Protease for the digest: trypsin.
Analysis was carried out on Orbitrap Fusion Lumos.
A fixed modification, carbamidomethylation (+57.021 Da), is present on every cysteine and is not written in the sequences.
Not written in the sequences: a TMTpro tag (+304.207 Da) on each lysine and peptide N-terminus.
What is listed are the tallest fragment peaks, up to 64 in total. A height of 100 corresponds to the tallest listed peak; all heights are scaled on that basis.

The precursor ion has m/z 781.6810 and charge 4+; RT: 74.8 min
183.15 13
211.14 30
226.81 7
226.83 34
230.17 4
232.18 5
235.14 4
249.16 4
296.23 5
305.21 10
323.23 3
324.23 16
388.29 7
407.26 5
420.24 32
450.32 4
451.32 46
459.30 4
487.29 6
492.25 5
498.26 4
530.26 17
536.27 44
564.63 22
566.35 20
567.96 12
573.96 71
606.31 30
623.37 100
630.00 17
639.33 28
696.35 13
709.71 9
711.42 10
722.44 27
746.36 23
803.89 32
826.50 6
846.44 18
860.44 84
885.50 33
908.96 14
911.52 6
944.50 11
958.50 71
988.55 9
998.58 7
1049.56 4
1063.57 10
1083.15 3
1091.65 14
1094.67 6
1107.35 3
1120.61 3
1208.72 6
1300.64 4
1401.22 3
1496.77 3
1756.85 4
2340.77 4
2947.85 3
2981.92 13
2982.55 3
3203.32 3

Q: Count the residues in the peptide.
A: The peptide is 24 residues long.

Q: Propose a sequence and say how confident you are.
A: DPATGQAHTAHTNLPVPLIYVGDK, high, 99%

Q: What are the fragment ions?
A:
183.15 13 internal-LP-CO
211.14 30 internal-LP
226.81 7 unassigned
226.83 34 unassigned
230.17 4 unassigned
232.18 5 unassigned
235.14 4 unassigned
249.16 4 unassigned
296.23 5 unassigned
305.21 10 intact tag
323.23 3 unassigned
324.23 16 internal-PLI
388.29 7 unassigned
407.26 5 internal-LPVP
420.24 32 b1
450.32 4 unassigned
451.32 46 y1
459.30 4 unassigned
487.29 6 internal-PLIY
492.25 5 unassigned
498.26 4 b12(3+)
530.26 17 unassigned
536.27 44 b13(3+)
564.63 22 unassigned
566.35 20 y2
567.96 12 unassigned
573.96 71 b14(3+)
606.31 30 b15(3+)
623.37 100 y3
630.00 17 unassigned
639.33 28 b16(3+)
696.35 13 b11(2+)
709.71 9 unassigned
711.42 10 unassigned
722.44 27 y4
746.36 23 unassigned
803.89 32 b13(2+)
826.50 6 unassigned
846.44 18 unassigned
860.44 84 b14(2+)
885.50 33 y5
908.96 14 b15(2+)
911.52 6 unassigned
944.50 11 unassigned
958.50 71 b16(2+)
988.55 9 unassigned
998.58 7 y6
1049.56 4 unassigned
1063.57 10 b18(2+)
1083.15 3 unassigned
1091.65 14 unassigned
1094.67 6 unassigned
1107.35 3 unassigned
1120.61 3 unassigned
1208.72 6 y8
1300.64 4 unassigned
1401.22 3 unassigned
1496.77 3 unassigned
1756.85 4 unassigned
2340.77 4 unassigned
2947.85 3 unassigned
2981.92 13 unassigned
2982.55 3 unassigned
3203.32 3 unassigned

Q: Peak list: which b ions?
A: b1, b11, b12, b13, b14, b15, b16 and b18.

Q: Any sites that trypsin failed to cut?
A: It has none.